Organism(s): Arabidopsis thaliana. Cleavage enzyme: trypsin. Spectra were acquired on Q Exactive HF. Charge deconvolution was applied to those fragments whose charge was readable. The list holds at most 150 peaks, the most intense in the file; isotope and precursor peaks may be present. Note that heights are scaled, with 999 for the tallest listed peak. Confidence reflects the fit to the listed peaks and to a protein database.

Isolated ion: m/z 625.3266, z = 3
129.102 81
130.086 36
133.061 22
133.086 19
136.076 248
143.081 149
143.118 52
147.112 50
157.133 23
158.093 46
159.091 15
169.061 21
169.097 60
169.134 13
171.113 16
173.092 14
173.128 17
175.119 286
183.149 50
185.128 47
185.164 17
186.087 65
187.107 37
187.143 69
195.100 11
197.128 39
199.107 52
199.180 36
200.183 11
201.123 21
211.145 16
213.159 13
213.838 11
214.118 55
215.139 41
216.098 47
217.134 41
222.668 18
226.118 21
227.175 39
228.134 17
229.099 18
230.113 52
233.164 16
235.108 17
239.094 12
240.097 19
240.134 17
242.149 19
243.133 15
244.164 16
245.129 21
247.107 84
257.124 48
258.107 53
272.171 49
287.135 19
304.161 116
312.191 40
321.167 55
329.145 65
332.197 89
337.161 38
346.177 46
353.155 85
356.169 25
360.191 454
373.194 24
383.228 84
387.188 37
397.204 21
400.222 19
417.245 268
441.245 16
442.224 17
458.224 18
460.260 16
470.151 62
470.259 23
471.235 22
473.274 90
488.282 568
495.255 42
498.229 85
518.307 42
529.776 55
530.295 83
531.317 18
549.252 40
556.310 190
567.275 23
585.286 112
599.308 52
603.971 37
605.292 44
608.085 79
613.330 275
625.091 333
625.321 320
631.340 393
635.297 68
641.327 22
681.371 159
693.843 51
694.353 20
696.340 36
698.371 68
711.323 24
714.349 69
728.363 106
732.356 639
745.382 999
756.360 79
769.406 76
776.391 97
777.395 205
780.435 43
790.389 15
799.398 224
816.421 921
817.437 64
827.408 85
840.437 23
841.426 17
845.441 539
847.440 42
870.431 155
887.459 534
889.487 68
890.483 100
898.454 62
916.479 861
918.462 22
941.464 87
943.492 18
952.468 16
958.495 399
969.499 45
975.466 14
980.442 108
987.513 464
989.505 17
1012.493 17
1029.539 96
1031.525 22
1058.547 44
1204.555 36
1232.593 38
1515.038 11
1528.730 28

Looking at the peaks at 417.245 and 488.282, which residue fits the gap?
Here the gap is 71.037, a match for alanine (A) with its residue mass of 71.037.

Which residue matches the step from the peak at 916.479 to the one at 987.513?
Difference 71.034, in line with alanine (A) (residue mass 71.037).

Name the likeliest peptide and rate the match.
  FPTLASDIAAAANE[Methyl]ALER [very likely]

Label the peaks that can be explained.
{"175.119": "y1", "304.161": "y2", "417.245": "y3", "488.282": "y4", "631.340": "y5", "745.382": "y6", "373.194": "y6²⁺", "816.421": "y7", "887.459": "y8", "958.495": "y9", "1029.539": "y10", "245.129": "b2", "346.177": "b3", "530.295": "b5", "732.356": "b7", "845.441": "b8", "916.479": "b9", "987.513": "b10", "1058.547": "b11", "158.093": "y1-NH3", "287.135": "y2-NH3", "400.222": "y3-NH3", "613.330": "y5-H2O", "728.363": "y6-NH3", "799.398": "y7-NH3", "870.431": "y8-NH3", "941.464": "y9-NH3", "471.235": "y9-NH3²⁺", "441.245": "b4-H2O", "714.349": "b7-H2O", "969.499": "b10-H2O", "217.134": "a2", "143.081": "int AA", "157.133": "int LA-CO", "171.113": "int PT-CO", "185.128": "int LA", "186.087": "int AN", "187.143": "int TL-CO", "197.128": "int TL-H2O", "199.107": "int PT", "214.118": "int AAA", "215.139": "int TL", "230.113": "int NE[Methyl]-CO", "240.097": "int NE[Methyl]-H2O", "243.133": "int LE", "257.124": "int AAN", "258.107": "int NE[Methyl]", "312.191": "int PTL", "329.145": "int ANE[Methyl]", "383.228": "int PTLA", "387.188": "int LASD", "470.259": "int PTLAS", "585.286": "int PTLASD"}

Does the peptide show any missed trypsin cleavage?
No.